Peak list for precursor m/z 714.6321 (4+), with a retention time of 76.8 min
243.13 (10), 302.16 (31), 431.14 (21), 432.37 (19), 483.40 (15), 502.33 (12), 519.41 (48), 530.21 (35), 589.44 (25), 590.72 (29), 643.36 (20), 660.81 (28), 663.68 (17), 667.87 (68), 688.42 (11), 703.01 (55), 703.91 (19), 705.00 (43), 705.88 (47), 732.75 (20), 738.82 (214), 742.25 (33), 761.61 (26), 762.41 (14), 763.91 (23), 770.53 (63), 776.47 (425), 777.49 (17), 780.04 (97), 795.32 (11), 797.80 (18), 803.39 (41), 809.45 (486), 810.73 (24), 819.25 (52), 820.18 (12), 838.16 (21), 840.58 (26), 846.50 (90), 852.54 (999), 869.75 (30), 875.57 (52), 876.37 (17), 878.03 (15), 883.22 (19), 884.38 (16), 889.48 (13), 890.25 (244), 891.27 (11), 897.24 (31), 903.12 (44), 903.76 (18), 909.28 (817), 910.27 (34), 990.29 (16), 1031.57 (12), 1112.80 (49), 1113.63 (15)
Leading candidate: MGIEVLSFTIKDINDRVEYLSSLGR
Assignment confidence: very high
Modified residues: none
Calculated monoisotopic mass: 2854.4899 Da
Precursor mass error: +3.3 ppm
Matched intensity: 80%
Cleavages seen: 11 of 24
Neutral mass: 2854.499 Da
Residues whose order the peaks leave open: S7-K11, N14-Y19, S21-R25
Assignments: 302.16 is b3, 431.14 is b4, 519.41 is y5, 530.21 is b5, 643.36 is b6, 667.87 is b12^2, 705.00 is y12^2, 738.82 is y19^3, 761.61 is y13^2, 776.47 is y20^3, 780.04 is b20^3, 809.45 is y21^3, 819.25 is y14^2, 846.50 is y22-H2O^3 or y22-NH3^3, 852.54 is y22^3, 890.25 is y23^3, 909.28 is y24^3, 1112.80 is b19^2

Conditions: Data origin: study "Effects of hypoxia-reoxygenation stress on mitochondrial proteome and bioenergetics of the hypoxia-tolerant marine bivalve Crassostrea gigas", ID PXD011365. Species sampled: Magallana gigas. Digestion protease: trypsin. For these spectra the fragmentation method was CID. The fragment scans are low resolution (about ±0.5 m/z).